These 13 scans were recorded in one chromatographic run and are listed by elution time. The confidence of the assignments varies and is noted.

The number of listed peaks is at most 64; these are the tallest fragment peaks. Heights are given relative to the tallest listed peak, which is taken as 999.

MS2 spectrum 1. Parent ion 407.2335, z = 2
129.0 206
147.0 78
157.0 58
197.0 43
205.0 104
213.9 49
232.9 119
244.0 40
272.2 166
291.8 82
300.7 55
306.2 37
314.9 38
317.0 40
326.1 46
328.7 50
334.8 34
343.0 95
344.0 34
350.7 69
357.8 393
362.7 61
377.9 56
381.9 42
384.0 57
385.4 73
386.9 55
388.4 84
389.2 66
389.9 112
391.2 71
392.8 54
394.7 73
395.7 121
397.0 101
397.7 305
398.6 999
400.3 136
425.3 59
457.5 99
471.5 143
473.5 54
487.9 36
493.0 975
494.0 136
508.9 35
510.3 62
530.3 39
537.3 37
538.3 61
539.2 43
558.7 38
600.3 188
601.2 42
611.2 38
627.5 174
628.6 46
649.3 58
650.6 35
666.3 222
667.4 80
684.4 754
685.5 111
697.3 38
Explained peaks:
272.2: y2
400.3: y3
471.5: y4
600.3: y5
357.8: y6(2+)
343.0: b3
291.8: y5-H2O(2+)
197.0: b2-NH3
326.1: b3-NH3
398.6: p-H2O(2+)
601.2: y5+i
First choice: VNEAKPR
Confidence: 0.80
Close rivals: other, probability 0.20

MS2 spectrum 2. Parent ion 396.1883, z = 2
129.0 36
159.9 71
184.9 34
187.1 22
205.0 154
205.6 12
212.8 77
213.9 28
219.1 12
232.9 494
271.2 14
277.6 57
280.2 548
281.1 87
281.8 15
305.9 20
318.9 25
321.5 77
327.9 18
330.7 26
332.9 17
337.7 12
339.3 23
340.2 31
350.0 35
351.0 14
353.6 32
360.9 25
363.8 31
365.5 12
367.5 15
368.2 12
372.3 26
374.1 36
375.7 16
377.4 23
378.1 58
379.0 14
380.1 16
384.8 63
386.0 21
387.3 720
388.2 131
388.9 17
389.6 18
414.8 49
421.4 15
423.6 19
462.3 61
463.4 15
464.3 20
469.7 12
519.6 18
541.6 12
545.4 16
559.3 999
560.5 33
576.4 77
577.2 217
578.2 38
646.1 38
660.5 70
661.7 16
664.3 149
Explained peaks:
462.3: y4
559.3: y5
280.2: y5(2+)
660.5: y6
232.9: b2
205.0: a2
387.3: p-H2O(2+)
463.4: y4+i
560.5: y5+i
First choice: MTPTGER
Confidence: 0.40
Close rivals: other, probability 0.60

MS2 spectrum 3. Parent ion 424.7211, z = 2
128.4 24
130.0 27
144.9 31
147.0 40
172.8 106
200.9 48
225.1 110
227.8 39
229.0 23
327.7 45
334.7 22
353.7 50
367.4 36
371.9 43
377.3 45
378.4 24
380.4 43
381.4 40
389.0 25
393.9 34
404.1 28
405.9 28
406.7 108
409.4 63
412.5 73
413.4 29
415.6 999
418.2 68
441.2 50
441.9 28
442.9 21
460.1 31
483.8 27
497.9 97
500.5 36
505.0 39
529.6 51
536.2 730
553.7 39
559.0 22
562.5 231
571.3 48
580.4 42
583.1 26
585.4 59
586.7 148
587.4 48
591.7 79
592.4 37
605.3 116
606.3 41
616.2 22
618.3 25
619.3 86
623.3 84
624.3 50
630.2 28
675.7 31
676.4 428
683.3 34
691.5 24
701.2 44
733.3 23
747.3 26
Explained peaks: nothing assigned
First choice: no reliable match

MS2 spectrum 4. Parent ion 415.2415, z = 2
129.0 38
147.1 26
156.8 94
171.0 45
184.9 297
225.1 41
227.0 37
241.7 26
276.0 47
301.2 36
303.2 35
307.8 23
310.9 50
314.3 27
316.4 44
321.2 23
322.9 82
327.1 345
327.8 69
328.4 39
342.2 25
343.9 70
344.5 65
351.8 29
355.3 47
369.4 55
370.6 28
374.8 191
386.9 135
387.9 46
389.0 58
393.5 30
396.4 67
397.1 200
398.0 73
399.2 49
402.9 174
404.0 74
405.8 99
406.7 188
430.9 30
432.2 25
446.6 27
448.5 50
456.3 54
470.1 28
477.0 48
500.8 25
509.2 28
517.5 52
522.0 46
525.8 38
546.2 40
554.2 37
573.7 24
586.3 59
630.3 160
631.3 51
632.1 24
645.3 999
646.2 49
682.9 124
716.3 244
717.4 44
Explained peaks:
147.1: y1
276.0: y2
389.0: y3
645.3: y6
716.3: y7
184.9: b2
554.2: b6
156.8: a2
646.2: y6+i
717.4: y7+i
First choice: LAGQALEK
Confidence: 0.85
Close rivals: other, probability 0.15
Modified residues: none | Formula: C36H64N10O12 | Calculated monoisotopic mass: 828.4705 Da | Matched intensity: 35% | Source protein: Insulinase family protein (Defa_23840, A0ABQ0EBC3) | Organism: Desulfovibrio falkowii

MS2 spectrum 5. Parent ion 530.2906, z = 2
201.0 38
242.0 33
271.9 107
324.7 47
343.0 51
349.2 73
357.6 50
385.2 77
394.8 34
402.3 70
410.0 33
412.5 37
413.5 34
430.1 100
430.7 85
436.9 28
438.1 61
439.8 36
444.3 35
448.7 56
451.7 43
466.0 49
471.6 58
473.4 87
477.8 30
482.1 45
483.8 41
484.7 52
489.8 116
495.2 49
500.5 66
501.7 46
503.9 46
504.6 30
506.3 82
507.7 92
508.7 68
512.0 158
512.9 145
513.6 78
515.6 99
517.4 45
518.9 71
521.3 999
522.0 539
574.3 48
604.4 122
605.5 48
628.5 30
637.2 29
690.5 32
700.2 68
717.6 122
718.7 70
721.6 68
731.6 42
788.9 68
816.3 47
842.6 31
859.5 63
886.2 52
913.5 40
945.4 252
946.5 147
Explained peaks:
402.3: y3
517.4: y4
604.4: y5
717.6: y6
859.5: y8
430.7: y8(2+)
271.9: b3
500.5: y4-NH3
842.6: y8-NH3
521.3: p-H2O(2+)
605.5: y5+i
718.7: y6+i
First choice: EAAALSDKVR
Confidence: 0.90
Modified residues: none | Formula: C44H78N14O16 | Calculated monoisotopic mass: 1058.5720 Da | Matched intensity: 33% | Source protein: Thiol peroxidase (tpx, A0ABQ0E8R4) | Organism: Desulfovibrio falkowii

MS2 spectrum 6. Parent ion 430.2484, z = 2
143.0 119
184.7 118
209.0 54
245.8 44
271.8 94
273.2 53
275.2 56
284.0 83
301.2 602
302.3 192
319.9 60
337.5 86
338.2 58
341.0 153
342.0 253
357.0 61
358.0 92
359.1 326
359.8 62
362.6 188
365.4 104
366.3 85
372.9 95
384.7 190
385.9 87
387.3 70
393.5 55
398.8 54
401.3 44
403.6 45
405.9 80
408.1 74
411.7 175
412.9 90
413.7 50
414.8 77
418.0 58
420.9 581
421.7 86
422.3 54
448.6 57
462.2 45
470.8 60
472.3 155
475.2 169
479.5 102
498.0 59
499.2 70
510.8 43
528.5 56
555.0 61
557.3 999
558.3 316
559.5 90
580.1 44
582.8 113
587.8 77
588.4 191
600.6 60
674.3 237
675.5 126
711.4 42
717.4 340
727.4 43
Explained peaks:
475.2: y4
588.4: y5
717.4: y6
359.1: y6(2+)
143.0: b2
420.9: p-H2O(2+)
First choice: AAEIINTK
Confidence: 0.45
Close rivals: other, probability 0.55

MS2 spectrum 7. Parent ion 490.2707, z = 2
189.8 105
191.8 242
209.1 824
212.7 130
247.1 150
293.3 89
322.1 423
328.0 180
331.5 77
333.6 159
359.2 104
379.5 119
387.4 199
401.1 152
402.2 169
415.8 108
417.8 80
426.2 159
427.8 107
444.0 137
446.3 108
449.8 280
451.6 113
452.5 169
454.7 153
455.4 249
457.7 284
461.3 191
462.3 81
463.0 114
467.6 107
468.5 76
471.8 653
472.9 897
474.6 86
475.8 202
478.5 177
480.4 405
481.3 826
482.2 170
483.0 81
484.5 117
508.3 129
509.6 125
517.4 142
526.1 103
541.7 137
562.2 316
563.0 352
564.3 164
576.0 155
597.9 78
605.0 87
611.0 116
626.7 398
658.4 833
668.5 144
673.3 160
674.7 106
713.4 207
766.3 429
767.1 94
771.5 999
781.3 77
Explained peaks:
658.4: y6
771.5: y7
209.1: b2
322.1: b3
563.0: b6
673.3: b7-H2O
481.3: p-H2O(2+)
First choice: AHLGALQNR
Confidence: 0.35
Close rivals: other, probability 0.65

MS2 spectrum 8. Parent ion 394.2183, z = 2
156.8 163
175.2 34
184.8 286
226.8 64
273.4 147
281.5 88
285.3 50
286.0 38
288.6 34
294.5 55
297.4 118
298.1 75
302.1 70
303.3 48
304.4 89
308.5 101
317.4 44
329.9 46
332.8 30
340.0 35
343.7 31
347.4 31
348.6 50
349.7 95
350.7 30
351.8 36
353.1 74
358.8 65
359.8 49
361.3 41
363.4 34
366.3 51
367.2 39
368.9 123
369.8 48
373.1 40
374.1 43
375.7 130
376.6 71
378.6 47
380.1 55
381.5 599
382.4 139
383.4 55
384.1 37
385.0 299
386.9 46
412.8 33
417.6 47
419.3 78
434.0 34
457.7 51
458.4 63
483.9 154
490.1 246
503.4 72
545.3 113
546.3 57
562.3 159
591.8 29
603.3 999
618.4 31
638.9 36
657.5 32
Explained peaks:
175.2: y1
490.1: y4
603.3: y5
298.1: b3
385.0: p-H2O(2+)
First choice: ALLADER
Confidence: 0.90
Modified residues: none | Formula: C33H58N10O12 | Calculated monoisotopic mass: 786.4236 Da | Matched intensity: 27% | Source protein: aminomethyltransferase (gcvT, A0ABQ0E9A7) | Organism: Desulfovibrio falkowii

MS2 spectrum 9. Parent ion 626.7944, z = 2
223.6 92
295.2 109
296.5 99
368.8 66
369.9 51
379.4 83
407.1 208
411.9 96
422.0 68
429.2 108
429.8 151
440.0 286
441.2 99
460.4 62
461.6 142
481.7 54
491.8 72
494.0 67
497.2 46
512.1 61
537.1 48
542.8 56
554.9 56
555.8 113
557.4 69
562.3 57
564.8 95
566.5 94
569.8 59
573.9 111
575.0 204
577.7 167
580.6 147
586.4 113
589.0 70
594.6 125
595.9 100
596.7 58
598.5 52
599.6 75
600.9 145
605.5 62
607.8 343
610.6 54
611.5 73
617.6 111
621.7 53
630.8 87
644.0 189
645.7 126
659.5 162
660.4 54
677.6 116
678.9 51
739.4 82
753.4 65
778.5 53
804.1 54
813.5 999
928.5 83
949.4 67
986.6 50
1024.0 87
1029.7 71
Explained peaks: nothing assigned
First choice: unknown

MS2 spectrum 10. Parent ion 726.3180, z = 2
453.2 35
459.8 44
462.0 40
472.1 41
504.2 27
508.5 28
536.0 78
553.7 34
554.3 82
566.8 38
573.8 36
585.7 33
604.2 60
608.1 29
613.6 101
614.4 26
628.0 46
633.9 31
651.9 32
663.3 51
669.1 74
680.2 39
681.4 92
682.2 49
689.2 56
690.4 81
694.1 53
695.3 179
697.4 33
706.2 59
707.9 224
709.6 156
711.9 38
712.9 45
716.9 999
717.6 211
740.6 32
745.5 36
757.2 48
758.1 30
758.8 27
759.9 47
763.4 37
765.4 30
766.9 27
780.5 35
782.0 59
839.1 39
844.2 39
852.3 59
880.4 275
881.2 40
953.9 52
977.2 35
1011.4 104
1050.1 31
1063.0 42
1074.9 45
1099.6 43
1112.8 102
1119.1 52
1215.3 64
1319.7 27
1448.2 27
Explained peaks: nothing assigned
First choice: none found

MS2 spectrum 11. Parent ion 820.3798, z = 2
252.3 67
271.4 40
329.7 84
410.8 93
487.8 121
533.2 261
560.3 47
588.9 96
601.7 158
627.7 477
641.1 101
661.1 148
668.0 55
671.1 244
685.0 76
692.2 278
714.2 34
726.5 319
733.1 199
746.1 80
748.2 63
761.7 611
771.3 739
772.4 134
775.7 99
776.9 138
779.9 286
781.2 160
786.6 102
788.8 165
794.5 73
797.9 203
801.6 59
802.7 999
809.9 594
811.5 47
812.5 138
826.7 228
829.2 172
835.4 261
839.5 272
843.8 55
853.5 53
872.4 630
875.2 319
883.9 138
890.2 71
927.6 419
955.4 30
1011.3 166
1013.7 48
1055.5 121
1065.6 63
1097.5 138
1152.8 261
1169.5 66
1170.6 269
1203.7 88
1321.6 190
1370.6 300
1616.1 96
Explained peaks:
812.5: y6
927.6: y7
1055.5: y8
771.3: y12(2+)
1203.7: b10
533.2: y4-H2O
794.5: y6-H2O
First choice: VPC(+71.04)TLQDSC(+71.04)NYVR
Confidence: 0.75
Close rivals: other, probability 0.25

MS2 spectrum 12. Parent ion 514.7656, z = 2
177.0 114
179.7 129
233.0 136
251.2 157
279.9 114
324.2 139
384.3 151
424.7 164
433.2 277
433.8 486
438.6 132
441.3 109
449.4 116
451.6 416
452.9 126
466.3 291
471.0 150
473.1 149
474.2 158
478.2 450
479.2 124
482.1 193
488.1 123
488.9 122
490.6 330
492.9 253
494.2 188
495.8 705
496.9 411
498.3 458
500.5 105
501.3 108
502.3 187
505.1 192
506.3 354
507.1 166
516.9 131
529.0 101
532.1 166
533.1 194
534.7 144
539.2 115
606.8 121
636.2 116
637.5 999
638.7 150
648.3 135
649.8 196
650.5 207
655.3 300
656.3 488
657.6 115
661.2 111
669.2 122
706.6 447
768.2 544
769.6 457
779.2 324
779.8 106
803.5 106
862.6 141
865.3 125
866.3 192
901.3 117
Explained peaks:
490.6: y4
637.5: y5
768.2: y6
539.2: b4
638.7: y5+i
First choice: YPMFLTTR
Confidence: 0.40
Close rivals: other, probability 0.60

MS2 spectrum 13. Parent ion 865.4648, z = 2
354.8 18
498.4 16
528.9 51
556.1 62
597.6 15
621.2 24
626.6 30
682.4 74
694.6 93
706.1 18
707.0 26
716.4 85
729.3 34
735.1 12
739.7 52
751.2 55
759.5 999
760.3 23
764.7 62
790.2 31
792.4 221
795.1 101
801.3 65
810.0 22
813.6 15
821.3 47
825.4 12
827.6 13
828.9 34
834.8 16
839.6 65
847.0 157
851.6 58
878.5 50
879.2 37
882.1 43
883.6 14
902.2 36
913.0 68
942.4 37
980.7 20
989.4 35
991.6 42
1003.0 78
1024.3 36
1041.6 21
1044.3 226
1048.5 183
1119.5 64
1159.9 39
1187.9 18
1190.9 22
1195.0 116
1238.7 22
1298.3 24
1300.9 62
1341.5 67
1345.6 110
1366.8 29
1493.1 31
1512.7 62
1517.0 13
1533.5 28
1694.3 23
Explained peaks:
878.5: y8
991.6: y9
1048.5: y10
1119.5: y11
759.5: y15(2+)
682.4: b7
1512.7: b15
First choice: LVPSDVAGLNNFDAVAK
Confidence: 0.90
Modified residues: none | Formula: C77H124N20O25 | Calculated monoisotopic mass: 1728.9046 Da | Matched intensity: 35% | Source protein: Aldehyde ferredoxin oxidoreductase C-terminal domain-containing protein (Defa_04250, A0ABQ0E5E6) | Organism: Desulfovibrio falkowii

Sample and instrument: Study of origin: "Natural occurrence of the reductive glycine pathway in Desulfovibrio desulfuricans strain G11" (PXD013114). Species of origin: Desulfovibrio falkowii. Tests whether Desulfovibrio desulfuricans strain G11 fixes CO2 through the reductive glycine pathway. Label-free proteomes of cells grown autotrophically (H2/CO2/sulphate) were compared with cells grown heterotrophically with added acetate (acetate/H2/CO2/sulphate), in biological replicates; only two heterotrophic runs are in this set. Experimental condition: strain: G11 (DSM 7057); material: cells; medium: heterotrophic (acetate/H2/CO2/sulphate); time: late exponential phase. For digestion, trypsin was used. Recorded with CID fragmentation (instrument: LTQ Orbitrap). Fragments were measured at unit resolution, so match them within 0.5 m/z.